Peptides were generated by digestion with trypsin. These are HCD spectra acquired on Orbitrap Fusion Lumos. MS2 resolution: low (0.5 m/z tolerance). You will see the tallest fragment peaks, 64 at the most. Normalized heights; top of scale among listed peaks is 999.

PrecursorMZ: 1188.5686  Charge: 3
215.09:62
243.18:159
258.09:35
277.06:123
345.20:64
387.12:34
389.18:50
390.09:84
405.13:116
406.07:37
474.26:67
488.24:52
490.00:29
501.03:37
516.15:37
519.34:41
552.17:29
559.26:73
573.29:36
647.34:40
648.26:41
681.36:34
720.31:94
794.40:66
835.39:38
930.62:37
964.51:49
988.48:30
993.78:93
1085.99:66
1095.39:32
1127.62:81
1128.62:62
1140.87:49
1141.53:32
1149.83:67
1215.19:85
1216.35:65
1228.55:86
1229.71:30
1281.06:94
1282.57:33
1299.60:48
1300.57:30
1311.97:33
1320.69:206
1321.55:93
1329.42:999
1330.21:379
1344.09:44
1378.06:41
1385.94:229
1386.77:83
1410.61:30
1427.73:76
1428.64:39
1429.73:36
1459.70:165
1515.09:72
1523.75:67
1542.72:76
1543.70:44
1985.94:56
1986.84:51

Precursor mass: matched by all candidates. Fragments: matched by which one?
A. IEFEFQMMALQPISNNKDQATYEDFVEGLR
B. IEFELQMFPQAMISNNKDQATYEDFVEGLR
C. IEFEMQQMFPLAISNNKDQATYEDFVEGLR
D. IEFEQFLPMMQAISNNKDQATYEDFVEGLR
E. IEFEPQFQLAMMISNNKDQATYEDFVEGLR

D fits best.

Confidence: near certain, 99%
Explained peaks: a2 = 215.09; b2 = 243.18; y3 = 345.20; b3 = 390.09; y4 = 474.26; b4 = 519.34; y5 = 573.29; b5 = 647.34; y6 = 720.31; b6 = 794.40; y7 = 835.39; y8 = 964.51; y17++ = 993.78; y19++ = 1085.99; y9 = 1127.62; y9 isotope = 1128.62; y20++ = 1149.83; y21++ = 1215.19; y10 = 1228.55; y10 isotope = 1229.71; y22++ = 1281.06; y11-NH3 = 1282.57; y11 = 1299.60; y23++ = 1329.42; y24++ = 1385.94; y12-NH3 = 1410.61; y12 = 1427.73; y12 isotope = 1428.64; y13 = 1542.72; y13 isotope = 1543.70; y17 = 1985.94; y17 isotope = 1986.84